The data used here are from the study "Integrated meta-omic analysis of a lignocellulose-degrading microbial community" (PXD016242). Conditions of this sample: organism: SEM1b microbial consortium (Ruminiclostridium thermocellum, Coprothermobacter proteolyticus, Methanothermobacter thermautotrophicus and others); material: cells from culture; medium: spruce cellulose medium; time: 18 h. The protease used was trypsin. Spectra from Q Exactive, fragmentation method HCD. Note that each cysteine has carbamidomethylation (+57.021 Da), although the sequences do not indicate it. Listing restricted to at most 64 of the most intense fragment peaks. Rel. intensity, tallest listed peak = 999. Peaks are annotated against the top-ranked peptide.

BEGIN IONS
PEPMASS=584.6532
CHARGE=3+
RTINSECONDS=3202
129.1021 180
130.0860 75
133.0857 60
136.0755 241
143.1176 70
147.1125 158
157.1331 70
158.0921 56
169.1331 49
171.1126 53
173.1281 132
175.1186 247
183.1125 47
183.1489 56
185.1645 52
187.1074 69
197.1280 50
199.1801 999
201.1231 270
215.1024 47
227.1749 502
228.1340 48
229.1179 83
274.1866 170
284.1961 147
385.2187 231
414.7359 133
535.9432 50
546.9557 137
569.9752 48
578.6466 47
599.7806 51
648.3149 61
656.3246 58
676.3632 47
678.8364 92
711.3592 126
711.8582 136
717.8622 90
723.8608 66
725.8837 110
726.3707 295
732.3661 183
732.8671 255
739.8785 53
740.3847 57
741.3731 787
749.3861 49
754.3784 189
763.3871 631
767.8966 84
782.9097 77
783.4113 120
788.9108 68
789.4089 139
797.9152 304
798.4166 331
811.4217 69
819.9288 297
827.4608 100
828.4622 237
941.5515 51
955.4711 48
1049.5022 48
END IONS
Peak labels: no ion series assigned
Best candidate: none found